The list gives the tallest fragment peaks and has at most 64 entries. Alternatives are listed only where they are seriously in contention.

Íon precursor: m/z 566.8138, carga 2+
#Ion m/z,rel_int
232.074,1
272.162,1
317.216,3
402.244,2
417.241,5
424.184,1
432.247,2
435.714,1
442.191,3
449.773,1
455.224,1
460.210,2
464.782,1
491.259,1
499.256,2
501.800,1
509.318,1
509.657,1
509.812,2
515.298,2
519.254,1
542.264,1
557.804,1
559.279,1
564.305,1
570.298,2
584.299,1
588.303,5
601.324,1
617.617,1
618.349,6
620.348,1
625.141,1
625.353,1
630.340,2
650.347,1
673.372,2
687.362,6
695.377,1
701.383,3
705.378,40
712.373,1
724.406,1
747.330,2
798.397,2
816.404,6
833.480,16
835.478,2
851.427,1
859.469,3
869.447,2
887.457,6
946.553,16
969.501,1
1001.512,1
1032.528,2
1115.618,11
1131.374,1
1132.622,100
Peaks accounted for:
317.22: y3
432.25: y4
618.35: y6
705.38: y7
833.48: y8
417.24: y8 2+
946.55: y9
701.38: b7
816.40: b8
887.46: b9
601.32: y6-NH3
687.36: y7-H2O
464.78: y9-H2O 2+
584.30: b6-H2O
798.40: b8-H2O
869.45: b9-H2O
435.71: b9-NH3 2+
969.50: b10-NH3
272.16: a3
557.80: precursor-H2O 2+
1132.62: precursor
Best candidate: DALKSSVDAVK (99%)
Monoisotopic mass: 1131.6136 Da; Precursor error: -0.4 ppm; Cleavages seen: 7 of 10; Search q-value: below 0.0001; Protein: Collagen alpha-1(VI) chain (COL6A1, P12109); Location: 111-121; Protein's organism: Homo sapiens; Observed mass: 1131.613 Da; Order taken from the database: D1-A2, S6-V7, V10-K11

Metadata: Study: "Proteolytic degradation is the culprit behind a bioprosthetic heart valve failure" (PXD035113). The material is from Homo sapiens. Protease: trypsin. MS instrument: maXis.